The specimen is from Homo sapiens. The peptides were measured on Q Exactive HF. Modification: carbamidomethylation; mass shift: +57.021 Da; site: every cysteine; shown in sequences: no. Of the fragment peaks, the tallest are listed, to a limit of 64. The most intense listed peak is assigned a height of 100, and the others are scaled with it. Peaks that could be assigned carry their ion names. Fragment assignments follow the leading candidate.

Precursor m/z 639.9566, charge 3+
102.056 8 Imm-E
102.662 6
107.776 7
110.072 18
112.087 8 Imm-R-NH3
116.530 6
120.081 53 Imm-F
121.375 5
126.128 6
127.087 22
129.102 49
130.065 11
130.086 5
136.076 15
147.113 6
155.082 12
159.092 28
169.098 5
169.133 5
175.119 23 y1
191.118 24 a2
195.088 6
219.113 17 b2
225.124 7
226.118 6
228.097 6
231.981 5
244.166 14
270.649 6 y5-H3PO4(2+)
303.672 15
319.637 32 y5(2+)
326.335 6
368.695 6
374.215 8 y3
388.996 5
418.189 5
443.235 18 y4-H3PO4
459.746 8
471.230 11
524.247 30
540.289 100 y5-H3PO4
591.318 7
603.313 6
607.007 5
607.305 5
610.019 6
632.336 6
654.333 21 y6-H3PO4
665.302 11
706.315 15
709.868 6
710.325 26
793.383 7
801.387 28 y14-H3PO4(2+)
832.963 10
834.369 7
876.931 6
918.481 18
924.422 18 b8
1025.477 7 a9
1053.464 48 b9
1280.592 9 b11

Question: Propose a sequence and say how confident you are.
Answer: AFTGREFDELNPS[Phospho]AQR
P(correct): 99%

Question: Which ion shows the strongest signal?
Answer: mz=540.289; ion=y5-H3PO4; description=the last 5 residues (PSAQR), charge 1+ after loss of phosphoric acid

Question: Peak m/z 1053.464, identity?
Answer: Ion b9 is the peak at m/z 1053.464: the first 9 residues (AFTGREFDE), charge 1+.

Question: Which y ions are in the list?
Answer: y1, y3 and y5.